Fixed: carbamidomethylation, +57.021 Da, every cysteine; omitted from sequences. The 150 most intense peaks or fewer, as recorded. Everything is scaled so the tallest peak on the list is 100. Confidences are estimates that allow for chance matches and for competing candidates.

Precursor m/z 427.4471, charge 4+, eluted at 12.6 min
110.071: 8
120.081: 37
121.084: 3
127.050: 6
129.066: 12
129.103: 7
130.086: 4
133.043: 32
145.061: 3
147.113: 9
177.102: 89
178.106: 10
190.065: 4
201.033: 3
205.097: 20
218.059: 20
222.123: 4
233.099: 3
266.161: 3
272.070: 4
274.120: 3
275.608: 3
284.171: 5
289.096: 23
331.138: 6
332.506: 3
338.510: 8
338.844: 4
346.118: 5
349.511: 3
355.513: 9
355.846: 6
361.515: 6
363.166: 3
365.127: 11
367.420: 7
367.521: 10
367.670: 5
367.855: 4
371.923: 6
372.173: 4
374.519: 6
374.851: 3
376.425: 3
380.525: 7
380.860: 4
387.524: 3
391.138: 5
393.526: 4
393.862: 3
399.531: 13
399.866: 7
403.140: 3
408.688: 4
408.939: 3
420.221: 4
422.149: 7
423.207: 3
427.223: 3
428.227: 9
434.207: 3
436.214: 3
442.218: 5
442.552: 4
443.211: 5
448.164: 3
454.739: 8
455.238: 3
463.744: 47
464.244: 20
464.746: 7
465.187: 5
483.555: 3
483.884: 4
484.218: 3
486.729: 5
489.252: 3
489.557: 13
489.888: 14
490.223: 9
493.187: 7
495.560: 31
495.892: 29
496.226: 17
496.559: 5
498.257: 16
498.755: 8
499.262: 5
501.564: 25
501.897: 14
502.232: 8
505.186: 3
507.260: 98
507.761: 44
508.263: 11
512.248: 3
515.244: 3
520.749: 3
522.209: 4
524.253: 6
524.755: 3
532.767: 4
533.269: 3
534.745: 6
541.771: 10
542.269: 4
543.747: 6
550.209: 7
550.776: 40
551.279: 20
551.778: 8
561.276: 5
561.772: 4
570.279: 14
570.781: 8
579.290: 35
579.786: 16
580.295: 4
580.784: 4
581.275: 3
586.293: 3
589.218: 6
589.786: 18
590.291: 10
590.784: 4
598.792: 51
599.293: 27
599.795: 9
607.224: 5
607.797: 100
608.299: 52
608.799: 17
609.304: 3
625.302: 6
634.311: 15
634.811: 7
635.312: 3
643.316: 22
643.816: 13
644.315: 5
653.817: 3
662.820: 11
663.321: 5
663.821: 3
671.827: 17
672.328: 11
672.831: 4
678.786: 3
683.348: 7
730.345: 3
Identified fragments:
- immonium H, 110.071
- immonium F, 120.081
- immonium F 13C, 121.084
- int(GS-18), 127.050
- int(GA), 129.066
- y1-18, 129.103
- y1-17, 130.086
- immonium C(cam), 133.043
- int(GS), 145.061
- y1, 147.113
- a2, 177.102
- a2 13C, 178.106
- int(CG-28), 190.065
- b2, 205.097
- int(CG), 218.059
- y2-18, 266.161
- y2, 284.171
- int(CGA), 289.096
- y10^3, 338.510
- y10^3 13C, 338.844
- int(CGAG), 346.118
- b3, 365.127
- y11^3, 367.521
- y11^3 13C, 367.855
- y16^4, 376.425
- b4, 422.149
- int(SSRP), 428.227
- y9-18^2, 454.739
- y9-18^2 13C, 455.238
- y9^2, 463.744
- y9^2 13C, 464.244
- y9^2 13C2, 464.746
- b5, 493.187
- y10-18^2, 498.257
- y10-18^2 13C, 498.755
- y16^3, 501.564
- y16^3 13C, 501.897
- y16^3 13C2, 502.232
- y10^2, 507.260
- y10^2 13C, 507.761
- y10^2 13C2, 508.263
- y11-18^2, 541.771
- y11-18^2 13C, 542.269
- b6, 550.209
- y11^2, 550.776
- y11^2 13C, 551.279
- y11^2 13C2, 551.778
- y12-18^2, 570.279
- y12-18^2 13C, 570.781
- y12^2, 579.290
- y6, 586.293
- b7-18, 589.218
- y13-18^2, 598.792
- y13-18^2 13C, 599.293
- y13-18^2 13C2, 599.795
- b7, 607.224
- y13^2, 607.797
- y13^2 13C, 608.299
- y13^2 13C2, 608.799
- y13^2 13C3, 609.304
- y14-18^2, 634.311
- y14-18^2 13C, 634.811
- y14-18^2 13C2, 635.312
- y14^2, 643.316
- y14^2 13C, 643.816
- y14^2 13C2, 644.315
- y15-18^2, 662.820
- y15-18^2 13C, 663.321
- y15-18^2 13C2, 663.821
- y15^2, 671.827
- y15^2 13C, 672.328
- y15^2 13C2, 672.831
- y7, 683.348
Matches:
#1 GFCGAGGSSSRPSAGSHK (prob. 0.99)
Precursor mass error: +0.1 ppm; Matched intensity: 73%; Cleavages seen: 12 of 17; Residues the ladder does not order: G1-F2, S10-R11, S13-S16

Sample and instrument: Recorded for this sample: run type: standard. Fragmentation technique: HCD. Material: synthetic peptides.